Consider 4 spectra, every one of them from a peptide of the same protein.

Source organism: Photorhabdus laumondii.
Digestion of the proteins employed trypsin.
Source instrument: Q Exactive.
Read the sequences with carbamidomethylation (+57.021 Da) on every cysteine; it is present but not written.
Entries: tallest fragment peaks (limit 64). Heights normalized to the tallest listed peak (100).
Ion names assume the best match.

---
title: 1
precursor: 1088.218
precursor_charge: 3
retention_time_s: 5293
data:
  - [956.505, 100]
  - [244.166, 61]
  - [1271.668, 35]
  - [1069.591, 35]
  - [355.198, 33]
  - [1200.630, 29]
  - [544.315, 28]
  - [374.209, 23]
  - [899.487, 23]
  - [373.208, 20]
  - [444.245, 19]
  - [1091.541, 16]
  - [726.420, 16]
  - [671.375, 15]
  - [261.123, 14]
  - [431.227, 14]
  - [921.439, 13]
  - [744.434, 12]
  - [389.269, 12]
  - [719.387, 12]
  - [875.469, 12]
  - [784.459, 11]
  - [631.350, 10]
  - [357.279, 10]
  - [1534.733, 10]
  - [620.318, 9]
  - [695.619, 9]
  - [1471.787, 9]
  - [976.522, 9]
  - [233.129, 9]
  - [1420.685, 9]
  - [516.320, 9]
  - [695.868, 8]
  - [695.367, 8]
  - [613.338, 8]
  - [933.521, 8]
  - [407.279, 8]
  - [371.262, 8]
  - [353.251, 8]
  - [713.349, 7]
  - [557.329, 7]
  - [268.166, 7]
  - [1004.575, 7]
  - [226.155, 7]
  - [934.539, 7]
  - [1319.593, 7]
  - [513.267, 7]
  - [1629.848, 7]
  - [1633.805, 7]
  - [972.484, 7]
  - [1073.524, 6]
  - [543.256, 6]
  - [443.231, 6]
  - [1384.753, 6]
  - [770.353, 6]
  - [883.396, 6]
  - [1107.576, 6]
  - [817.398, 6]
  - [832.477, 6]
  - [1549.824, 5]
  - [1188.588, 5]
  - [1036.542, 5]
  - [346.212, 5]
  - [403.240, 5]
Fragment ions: y_2 +PK at 244.166, y_3 +E at 373.208, y_4 +A at 444.245, y_5 +I at 557.329, y_6 +N at 671.375, y_7 +I at 784.459, y_8 +D at 899.487, y_9 +G at 956.505, y_10 +L at 1069.591, y_11 +M at 1200.630, y_12 +A at 1271.668, y_13 +L at 1384.753, y_14 +S at 1471.787, y_16 +SA at 1629.848, b_3 +GLP at 268.166, b_4 +Y at 431.227, b_5 +I at 544.315, b_6 +S at 631.350, b_7 +I at 744.434, b_8 +M at 875.469, b_9 +T at 976.522, b_10 +D at 1091.541, b_11 +P at 1188.588, b_13 +TM at 1420.685, b_15 +GG at 1534.733, b_16 +V at 1633.805, y_2-H2O at 226.155, y_3-H2O at 355.198, b_6-H2O at 613.338, b_7-H2O at 726.420, b_10-H2O at 1073.524, a_4 at 403.240, a_5 at 516.320, internal PY-CO at 233.129, internal PY at 261.123, internal LPY at 374.209, internal PTMGGV at 543.256
Best candidate: GLPYISIMTDPTMGGVSASLAMLGDINIAEPK
Probability correct: 99%

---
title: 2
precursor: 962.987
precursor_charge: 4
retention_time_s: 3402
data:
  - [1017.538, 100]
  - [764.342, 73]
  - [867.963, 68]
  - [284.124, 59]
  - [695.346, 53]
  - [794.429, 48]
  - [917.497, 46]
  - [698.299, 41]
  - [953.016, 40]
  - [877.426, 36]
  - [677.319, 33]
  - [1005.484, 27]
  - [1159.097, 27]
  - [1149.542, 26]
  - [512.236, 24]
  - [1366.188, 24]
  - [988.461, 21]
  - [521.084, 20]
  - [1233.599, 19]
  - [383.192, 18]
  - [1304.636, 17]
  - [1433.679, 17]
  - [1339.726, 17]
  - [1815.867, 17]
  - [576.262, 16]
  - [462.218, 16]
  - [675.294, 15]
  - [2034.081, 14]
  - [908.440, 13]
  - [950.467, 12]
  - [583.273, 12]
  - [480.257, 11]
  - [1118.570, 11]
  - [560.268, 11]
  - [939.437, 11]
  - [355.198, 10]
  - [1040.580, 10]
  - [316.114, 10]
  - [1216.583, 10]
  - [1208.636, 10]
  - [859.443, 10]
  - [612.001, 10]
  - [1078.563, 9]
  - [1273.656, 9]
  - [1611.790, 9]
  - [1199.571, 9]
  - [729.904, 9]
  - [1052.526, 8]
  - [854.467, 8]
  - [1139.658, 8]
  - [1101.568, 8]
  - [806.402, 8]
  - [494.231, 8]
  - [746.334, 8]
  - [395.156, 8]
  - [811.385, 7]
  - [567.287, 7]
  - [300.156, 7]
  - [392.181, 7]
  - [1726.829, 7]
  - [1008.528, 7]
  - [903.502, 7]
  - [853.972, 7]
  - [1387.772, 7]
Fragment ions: y_4 at 462.218, y_5 +N at 576.262, y_6 +T at 677.319, y_7 +S at 764.342, y_8 +I at 877.426, y_9 +Q at 1005.484, y_10 +I at 1118.570, y_11 +D at 1233.599, y_12 +A at 1304.636, y_13 +E at 1433.679, y_17 at 1815.867, y_17 2+ at 908.440, b_4 at 480.257, b_5 +S at 567.287, b_6 +Q at 695.346, b_9 +PGT at 950.467, b_10 +K at 1078.563, b_13 +PIV at 1387.772, b_14 2+ +A at 729.904, b_15 2+ +E at 794.429, b_16 2+ +F at 867.963, b_17 2+ +V at 917.497, b_17 3+ at 612.001, b_18 2+ +A at 953.016, b_19 +E at 2034.081, b_19 2+ at 1017.538, b_22 2+ +PAD at 1159.097, b_23 2+ +V at 1208.636, b_26 2+ +EAD at 1366.188, y_3-H2O at 316.114, y_7-H2O at 746.334, y_9-NH3 at 988.461, y_11-NH3 at 1216.583, b_19-H2O 2+ at 1008.528, internal PAD at 284.124, internal VAE at 300.156, internal PADV at 383.192, internal PADVE at 512.236, internal PADVEA at 583.273
Best candidate: LTHQSQPGTKPIVAEFVAEPADVEADIQISTNKEDA
Probability correct: 99%

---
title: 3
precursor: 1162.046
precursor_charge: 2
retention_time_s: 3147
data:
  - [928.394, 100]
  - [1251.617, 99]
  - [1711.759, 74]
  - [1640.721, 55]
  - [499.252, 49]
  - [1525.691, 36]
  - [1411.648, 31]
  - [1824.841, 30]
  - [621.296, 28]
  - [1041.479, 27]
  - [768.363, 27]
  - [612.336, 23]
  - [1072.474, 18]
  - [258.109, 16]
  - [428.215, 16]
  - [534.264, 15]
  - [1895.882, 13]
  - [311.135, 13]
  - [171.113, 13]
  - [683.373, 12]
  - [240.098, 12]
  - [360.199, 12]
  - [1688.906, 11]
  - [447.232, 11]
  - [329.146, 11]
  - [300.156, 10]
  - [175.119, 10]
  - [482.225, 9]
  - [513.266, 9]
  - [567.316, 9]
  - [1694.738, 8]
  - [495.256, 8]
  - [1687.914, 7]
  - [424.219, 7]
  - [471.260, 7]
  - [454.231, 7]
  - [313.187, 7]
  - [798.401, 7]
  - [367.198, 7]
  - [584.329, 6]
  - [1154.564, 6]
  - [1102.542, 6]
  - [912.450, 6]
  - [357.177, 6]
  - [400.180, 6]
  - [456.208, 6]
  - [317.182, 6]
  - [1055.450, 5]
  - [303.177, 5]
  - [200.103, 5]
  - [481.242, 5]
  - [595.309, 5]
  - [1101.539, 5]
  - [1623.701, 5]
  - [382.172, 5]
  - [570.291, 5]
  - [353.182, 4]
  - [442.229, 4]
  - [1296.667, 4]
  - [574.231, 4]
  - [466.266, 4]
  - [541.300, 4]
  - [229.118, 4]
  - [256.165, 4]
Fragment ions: y_1 +R at 175.119, y_3 +GA at 303.177, y_4 +G at 360.199, y_5 +S at 447.232, y_6 +S at 534.264, y_7 +S at 621.296, y_8 +F at 768.363, y_9 +C at 928.394, y_10 +I at 1041.479, y_11 +L at 1154.564, y_12 +P at 1251.617, y_13 +C at 1411.648, y_14 +N at 1525.691, y_15 +D at 1640.721, y_16 +A at 1711.759, y_17 +L at 1824.841, y_18 +A at 1895.882, b_2 +AV at 171.113, b_3 +E at 300.156, b_4 +Q at 428.215, b_5 +A at 499.252, b_6 +L at 612.336, b_7 +A at 683.373, b_8 +D at 798.401, b_9 +N at 912.450, b_10 +C at 1072.474, y_15-NH3 at 1623.701, y_16-NH3 at 1694.738, b_5-H2O at 481.242, b_5-NH3 at 482.225, b_6-NH3 at 595.309, b_10-NH3 at 1055.450, a_5 at 471.260, internal QA at 200.103, internal VE at 229.118, internal EQ-H2O at 240.098, internal ALA at 256.165, internal EQ at 258.109, internal EQA-H2O at 311.135, internal QAL at 313.187, internal EQA at 329.146, internal VEQ at 357.177, internal EQAL at 442.229
Best candidate: AVEQALADNCPLICFSSSGGAR
Probability correct: 99%

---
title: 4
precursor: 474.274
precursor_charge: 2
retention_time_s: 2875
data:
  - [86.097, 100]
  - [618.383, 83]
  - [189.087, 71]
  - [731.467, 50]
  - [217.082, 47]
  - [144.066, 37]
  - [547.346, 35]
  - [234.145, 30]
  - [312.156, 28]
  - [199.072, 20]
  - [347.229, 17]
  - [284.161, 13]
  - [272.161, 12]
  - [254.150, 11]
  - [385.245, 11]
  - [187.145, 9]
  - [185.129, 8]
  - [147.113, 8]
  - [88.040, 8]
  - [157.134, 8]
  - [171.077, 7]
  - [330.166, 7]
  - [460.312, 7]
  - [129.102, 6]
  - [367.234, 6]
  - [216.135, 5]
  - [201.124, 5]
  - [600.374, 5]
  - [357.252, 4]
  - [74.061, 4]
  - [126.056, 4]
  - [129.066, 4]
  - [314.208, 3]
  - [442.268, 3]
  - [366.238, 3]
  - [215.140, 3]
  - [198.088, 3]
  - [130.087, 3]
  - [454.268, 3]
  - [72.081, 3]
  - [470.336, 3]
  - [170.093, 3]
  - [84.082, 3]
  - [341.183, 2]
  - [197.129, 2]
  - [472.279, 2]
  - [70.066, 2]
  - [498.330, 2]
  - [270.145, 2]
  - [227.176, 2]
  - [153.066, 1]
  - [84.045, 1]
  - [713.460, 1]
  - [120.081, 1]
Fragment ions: y_1 +K at 147.113, y_2 +S at 234.145, y_3 +L at 347.229, y_4 +L at 460.312, y_5 +S at 547.346, y_6 +A at 618.383, y_7 +L at 731.467, y_7 2+ at 366.238, b_2 +DT at 217.082, b_3 +L at 330.166, y_1-H2O at 129.102, y_1-NH3 at 130.087, y_2-H2O at 216.135, y_6-H2O at 600.374, y_7-H2O at 713.460, b_2-H2O at 199.072, b_3-H2O at 312.156, a_1 at 88.040, a_2 at 189.087, internal LA-CO at 157.134, internal LA at 185.129, internal TL-CO at 187.145, internal TL-H2O at 197.129, internal SL at 201.124, internal TL at 215.140, internal LL at 227.176, internal LAS-H2O at 254.150, internal LAS at 272.161, internal SLL at 314.208, internal LASL at 385.245, imm. T at 74.061, imm. K-NH3 at 84.082, imm. L/I at 86.097
Best candidate: DTLASLLSK
Probability correct: 99%

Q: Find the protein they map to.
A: Acetyl-coenzyme A carboxylase carboxyl transferase subunit beta (accD, Q7N2B5).

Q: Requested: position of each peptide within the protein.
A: AVEQALADNCPLICFSSSGGAR (147-168), GLPYISIMTDPTMGGVSASLAMLGDINIAEPK (193-224), DTLASLLSK (270-278), LTHQSQPGTKPIVAEFVAEPADVEADIQISTNKEDA (279-314).

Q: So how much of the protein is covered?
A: 99 of its 314 residues (32%).